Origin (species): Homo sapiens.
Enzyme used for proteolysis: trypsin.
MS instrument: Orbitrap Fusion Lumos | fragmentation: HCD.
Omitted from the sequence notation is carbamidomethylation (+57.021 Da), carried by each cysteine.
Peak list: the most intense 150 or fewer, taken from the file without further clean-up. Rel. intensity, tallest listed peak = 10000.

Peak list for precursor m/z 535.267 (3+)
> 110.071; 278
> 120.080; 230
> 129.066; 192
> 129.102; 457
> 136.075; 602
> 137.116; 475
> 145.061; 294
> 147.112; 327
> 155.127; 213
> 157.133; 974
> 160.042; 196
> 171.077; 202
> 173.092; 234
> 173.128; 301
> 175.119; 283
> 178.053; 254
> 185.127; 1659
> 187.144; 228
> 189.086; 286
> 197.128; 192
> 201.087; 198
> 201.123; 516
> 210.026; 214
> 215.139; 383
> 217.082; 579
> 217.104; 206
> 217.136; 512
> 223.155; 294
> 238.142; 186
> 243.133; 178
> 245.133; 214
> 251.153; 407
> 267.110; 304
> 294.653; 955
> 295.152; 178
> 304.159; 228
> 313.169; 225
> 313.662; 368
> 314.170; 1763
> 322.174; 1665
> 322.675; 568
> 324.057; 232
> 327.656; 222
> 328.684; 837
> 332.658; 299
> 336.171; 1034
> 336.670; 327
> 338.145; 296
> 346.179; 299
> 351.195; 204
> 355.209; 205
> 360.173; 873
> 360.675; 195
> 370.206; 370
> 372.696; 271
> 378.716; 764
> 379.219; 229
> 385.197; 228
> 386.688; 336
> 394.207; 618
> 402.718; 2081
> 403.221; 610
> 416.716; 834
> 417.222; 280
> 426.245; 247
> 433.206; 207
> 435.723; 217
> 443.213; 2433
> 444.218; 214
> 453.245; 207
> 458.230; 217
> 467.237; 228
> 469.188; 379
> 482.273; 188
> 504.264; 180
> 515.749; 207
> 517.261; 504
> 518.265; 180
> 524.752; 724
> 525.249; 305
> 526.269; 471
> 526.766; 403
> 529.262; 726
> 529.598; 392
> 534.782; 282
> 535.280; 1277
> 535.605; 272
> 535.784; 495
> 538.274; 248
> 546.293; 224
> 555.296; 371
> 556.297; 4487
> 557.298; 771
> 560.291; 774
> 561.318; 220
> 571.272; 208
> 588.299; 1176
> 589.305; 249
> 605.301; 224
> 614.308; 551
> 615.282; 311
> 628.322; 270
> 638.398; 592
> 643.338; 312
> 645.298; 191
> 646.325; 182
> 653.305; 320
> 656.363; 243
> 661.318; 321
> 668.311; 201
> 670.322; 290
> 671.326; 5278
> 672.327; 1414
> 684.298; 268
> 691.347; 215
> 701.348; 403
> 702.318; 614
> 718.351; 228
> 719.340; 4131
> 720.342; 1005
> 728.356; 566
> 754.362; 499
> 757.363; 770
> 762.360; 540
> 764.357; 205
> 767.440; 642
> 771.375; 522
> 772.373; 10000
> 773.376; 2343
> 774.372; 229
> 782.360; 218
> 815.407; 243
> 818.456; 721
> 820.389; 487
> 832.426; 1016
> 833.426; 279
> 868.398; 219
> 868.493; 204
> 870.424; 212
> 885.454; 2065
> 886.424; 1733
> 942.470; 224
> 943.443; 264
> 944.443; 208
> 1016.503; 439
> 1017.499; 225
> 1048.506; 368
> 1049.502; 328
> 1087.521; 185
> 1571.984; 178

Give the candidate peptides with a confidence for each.
#1 NK(+8)HEAMITDLEER(+10) - very high

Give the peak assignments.
mz,ion
772.373,y6
671.326,y5
556.297,y4
719.340,b6
443.213,y3
773.376,y6 M+1
885.454,y7
314.170,y2
185.127,y1
672.327,y5 M+1
588.299,b5
832.426,b7
720.342,b6 M+1
294.653,b5 2+
360.173,b6 2+
416.716,b7 2+
557.298,y4 M+1
529.262,prec-H2O 3+
524.752,b9 2+
702.318,b6-NH3
403.221,internal K(+8)HE
217.082,internal TD
217.136,internal MI-CO
517.261,b4
754.362,y6-H2O
1016.503,y8
529.598,prec-H2O 3+ M+1
215.139,internal IT
469.188,internal HEAM
370.206,b3-H2O
1048.506,b9
386.688,y6 2+
1049.502,b9 M+1
525.249,b9 2+ M+1
267.110,internal HE
346.179,internal MIT
338.145,internal HEA
189.086,internal TD-CO
417.222,b7 2+ M+1
833.426,b7 M+1
110.071,immonium H
589.305,b5 M+1
173.092,internal EA-CO
187.144,internal IT-CO
467.237,b8 2+
1017.499,y8 M+1
327.656,y5-NH3 2+
458.230,b8-H2O 2+
691.347,a6
245.133,internal MI
444.218,y3 M+1
571.272,b5-NH3
515.749,b9-H2O 2+
668.311,y11-H2O 2+
201.087,internal EA
360.675,b6 2+ M+1
197.128,internal IT-H2O
518.265,b4 M+1
243.133,internal LE
295.152,b5 2+ M+1

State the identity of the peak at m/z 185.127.
Assignment for m/z 185.127: y1, i.e. the last residue (R), charge 1+.

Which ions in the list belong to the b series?
b4, b5, b6, b7, b8 and b9.

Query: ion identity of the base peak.
The peak at m/z 772.373 comes from y6, that is, the last 6 residues (TDLEER), charge 1+.

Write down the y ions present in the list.
y1, y2, y3, y4, y5, y6, y7 and y8.